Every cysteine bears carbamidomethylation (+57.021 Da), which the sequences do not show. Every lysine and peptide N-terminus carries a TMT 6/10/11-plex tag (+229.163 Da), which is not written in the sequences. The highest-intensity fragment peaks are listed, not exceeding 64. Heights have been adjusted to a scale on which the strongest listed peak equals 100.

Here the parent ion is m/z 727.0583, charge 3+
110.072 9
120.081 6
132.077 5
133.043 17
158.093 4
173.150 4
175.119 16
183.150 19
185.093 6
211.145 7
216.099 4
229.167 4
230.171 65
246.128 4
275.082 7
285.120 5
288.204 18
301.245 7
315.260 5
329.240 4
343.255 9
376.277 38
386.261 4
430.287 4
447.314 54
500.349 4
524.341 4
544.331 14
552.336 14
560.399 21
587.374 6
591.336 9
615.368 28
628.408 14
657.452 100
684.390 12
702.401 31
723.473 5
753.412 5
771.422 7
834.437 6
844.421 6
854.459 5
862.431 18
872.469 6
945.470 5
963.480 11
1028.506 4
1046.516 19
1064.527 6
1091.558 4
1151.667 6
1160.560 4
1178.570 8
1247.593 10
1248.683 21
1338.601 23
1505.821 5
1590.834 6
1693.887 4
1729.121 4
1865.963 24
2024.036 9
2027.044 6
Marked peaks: 133.04 immonium C(cam), 183.15 int(PL-CO), 211.15 int(PL), 216.10 int(TN), 230.17 whole tag, 275.08 int(NC), 315.26 a1, 343.26 b1, 376.28 y1, 430.29 b2, 447.31 y2, 544.33 b3, 560.40 y3, 587.37 a4, 615.37 b4, 657.45 y4, 684.39 b5-H2O, 702.40 b5, 834.44 a6, 844.42 b6-H2O, 862.43 b6, 945.47 b7-H2O, 963.48 b7, 1046.52 b8-H2O, 1064.53 b8, 1160.56 b9-H2O, 1178.57 b9, 1338.60 b10
Top hit: ISNASCTTNCLAPLAK
Estimated confidence: 0.99
Monoisotopic mass: 2178.1543 Da | Explained intensity: 67% | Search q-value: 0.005 | Source protein: Glyceraldehyde-3-phosphate dehydrogenase (GAPDH, P04406) | Species: Homo sapiens

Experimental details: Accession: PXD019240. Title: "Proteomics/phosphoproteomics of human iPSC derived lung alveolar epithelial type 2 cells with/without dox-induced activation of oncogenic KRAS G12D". The sample originates from Homo sapiens. The sample: strain: iPSC line with NKX2-1 GFP and SFTPC tdTomato reporters; material: iPSC-derived alveolar epithelial type 2 cells; genotype: doxycycline-inducible KRAS G12D in AAVS1; extract: whole proteome; tmt mix: doxycycline vs vehicle. Protease: trypsin. MS/MS acquired on Q Exactive HF-X. Fragment peaks have been charge-reduced to 1+ wherever their charge could be determined.